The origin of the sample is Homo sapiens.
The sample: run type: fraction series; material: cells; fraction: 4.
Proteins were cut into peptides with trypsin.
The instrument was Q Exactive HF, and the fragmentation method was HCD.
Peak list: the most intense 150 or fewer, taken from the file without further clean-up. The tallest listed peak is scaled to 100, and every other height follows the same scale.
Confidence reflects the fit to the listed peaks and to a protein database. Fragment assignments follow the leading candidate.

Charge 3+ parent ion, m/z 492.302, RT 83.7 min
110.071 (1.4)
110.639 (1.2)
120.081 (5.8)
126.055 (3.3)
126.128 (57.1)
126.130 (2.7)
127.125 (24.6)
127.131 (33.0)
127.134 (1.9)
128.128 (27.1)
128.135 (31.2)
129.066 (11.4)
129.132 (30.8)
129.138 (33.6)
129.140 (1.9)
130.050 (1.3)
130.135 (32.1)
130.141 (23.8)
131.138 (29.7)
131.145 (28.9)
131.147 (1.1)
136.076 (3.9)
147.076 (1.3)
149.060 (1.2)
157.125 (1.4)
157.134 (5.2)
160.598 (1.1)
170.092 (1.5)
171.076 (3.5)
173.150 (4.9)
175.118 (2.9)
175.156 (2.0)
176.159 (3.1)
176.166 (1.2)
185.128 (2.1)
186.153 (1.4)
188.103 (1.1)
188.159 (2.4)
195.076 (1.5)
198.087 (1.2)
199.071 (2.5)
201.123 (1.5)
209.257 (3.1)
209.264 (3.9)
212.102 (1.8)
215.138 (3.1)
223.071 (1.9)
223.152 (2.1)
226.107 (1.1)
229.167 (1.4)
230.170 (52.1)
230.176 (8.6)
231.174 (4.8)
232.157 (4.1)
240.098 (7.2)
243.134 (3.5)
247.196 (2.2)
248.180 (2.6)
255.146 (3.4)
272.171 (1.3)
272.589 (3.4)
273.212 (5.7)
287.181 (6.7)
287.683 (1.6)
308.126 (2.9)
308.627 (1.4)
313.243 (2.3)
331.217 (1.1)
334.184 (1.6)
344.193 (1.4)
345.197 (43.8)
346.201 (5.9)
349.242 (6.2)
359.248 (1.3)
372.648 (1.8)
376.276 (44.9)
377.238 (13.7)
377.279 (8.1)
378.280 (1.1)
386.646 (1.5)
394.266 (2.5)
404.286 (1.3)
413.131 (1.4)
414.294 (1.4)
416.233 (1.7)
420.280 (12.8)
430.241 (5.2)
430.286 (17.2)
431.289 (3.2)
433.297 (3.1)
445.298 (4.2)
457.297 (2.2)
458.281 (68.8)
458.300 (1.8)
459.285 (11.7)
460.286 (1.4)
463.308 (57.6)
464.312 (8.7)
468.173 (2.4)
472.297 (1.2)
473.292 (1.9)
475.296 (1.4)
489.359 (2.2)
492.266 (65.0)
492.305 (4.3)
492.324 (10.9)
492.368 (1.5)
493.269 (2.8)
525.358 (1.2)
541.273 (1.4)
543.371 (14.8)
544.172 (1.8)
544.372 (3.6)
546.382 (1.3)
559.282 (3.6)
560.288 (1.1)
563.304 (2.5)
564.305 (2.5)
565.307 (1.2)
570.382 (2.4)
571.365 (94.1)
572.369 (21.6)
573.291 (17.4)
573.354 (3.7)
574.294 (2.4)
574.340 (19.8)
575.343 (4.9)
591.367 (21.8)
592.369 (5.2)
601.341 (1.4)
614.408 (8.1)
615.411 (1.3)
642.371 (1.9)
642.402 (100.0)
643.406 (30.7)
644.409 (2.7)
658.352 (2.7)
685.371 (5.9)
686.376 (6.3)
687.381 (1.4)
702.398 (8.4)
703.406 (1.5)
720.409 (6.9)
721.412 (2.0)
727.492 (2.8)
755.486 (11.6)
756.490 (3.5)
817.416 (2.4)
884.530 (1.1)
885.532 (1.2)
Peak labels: 376.276: y1+ +K(+229.16), 463.308: y2+ +S, 232.157: y2++, 591.367: y3+ +Q, 720.409: y4+ +E, 345.197: b1+ +(+229.16)-D, 458.281: b2+ +L, 571.365: b3+ +L, 642.402: b4+ +A, 755.486: b5+ +L, 884.530: b6+ +E, 359.248: y1-NH3+, 445.298: y2-H2O+, 223.152: y2-H2O++, 573.354: y3-H2O+, 574.340: y3-NH3+, 287.181: y3-H2O++, 702.398: y4-H2O+, 430.286: a2+, 543.371: a3+, 614.408: a4+, 727.492: a5+, 157.134: internal LA-CO, 185.128: internal LA, 215.138: internal LE-CO, 243.134: internal LE, 230.170: tag ion, 126.128: tag reporter, 126.130: tag reporter, 127.125: tag reporter, 127.131: tag reporter, 127.134: tag reporter, 128.128: tag reporter, 128.135: tag reporter, 129.132: tag reporter, 129.138: tag reporter, 129.140: tag reporter, 130.135: tag reporter, 130.141: tag reporter, 131.138: tag reporter, 131.145: tag reporter, 131.147: tag reporter, 231.174: tag ion iso1, 287.683: y3-H2O++ iso1, 346.201: b1+ iso1, 377.279: y1+ iso1, 378.280: y1+ iso2, 431.289: a2+ iso1, 459.285: b2+ iso1, 460.286: b2+ iso2, 464.312: y2+ iso1, 544.372: a3+ iso1, 572.369: b3+ iso1, 575.343: y3-NH3+ iso1, 592.369: y3+ iso1, 615.411: a4+ iso1, 643.406: b4+ iso1, 644.409: b4+ iso2, 703.406: y4-H2O+ iso1, 721.412: y4+ iso1, 756.490: b5+ iso1, 885.532: b6+ iso1
Sequences that fit: {"(+229.16)-DLLALEQSK(+229.16)": "99%"}
Modifications: a TMT 6/10/11-plex tag on the N-terminus and a TMT 6/10/11-plex tag on K9
Formula: C60[13C]8H117N13[15N]2O20
Calculated mass: 1473.8808 Da
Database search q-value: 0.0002
Measured neutral mass: 1473.884 Da
Order not fixed by the main ion series: none